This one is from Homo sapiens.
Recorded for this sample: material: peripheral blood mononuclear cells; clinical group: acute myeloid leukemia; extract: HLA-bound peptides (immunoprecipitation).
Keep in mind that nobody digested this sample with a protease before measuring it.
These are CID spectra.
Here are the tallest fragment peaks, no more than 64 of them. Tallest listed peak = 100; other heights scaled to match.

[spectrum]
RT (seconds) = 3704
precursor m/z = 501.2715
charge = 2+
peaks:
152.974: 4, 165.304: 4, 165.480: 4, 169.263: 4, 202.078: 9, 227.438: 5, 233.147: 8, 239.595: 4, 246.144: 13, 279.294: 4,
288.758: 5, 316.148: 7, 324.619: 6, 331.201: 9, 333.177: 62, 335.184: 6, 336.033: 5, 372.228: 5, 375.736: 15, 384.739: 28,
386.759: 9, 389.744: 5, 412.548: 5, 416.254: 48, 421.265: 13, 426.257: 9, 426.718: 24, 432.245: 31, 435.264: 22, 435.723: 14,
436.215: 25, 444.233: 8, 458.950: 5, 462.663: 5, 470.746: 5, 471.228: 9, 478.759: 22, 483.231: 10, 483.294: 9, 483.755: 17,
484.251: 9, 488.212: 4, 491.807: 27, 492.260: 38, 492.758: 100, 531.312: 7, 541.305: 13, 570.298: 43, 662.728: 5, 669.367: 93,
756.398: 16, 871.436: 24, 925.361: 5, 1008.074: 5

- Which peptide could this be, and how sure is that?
  * DRAQVVSNL [0.99]

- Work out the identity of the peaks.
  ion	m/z
y2	246.14
y3-NH3	316.15
y3	333.18
b6 2+	335.18
b8-H2O 2+	426.72
y4	432.25
b8 2+	435.72
b4	471.23
precursor-NH3 2+	492.76
y5	531.31
b5	570.30
b6	669.37
b7	756.40

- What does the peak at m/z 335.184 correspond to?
  The peak at m/z 335.184 is the ion b6 2+, which here means the first 6 residues (DRAQVV), charge 2+.

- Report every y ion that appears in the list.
  y2, y3, y4 and y5.